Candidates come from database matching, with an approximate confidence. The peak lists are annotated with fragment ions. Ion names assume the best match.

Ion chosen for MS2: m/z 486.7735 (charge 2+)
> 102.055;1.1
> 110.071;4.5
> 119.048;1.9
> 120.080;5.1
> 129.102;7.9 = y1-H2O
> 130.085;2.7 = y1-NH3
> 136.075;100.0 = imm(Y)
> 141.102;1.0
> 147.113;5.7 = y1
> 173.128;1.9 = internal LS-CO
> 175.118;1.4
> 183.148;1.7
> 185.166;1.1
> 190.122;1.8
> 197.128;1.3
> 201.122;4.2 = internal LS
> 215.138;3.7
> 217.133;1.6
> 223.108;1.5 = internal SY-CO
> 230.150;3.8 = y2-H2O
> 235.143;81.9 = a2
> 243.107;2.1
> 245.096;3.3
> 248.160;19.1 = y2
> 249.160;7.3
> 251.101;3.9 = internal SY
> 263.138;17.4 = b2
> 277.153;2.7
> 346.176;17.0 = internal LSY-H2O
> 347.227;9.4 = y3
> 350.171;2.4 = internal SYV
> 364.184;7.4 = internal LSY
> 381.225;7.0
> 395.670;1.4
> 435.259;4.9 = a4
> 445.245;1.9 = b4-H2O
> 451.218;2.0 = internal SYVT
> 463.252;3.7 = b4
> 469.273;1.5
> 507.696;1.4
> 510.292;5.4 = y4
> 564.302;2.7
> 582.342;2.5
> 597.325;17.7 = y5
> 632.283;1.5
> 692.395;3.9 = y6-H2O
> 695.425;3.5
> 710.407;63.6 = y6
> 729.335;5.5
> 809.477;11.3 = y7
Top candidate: YVLSYVTK
Probability: 0.99
Lower-ranked matches: none
Mods: none | Chemical formula: C47H73N9O13 | Calculated mass: 971.5328 Da | Intensity explained: 85% | Precursor neutral mass: 971.532 Da | Order not fixed by the main ion series: none

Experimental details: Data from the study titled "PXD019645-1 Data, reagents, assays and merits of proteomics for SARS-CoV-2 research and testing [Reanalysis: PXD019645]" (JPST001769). Digestion was done with trypsin. The mass spectrometer used for acquisition was Orbitrap Fusion Lumos.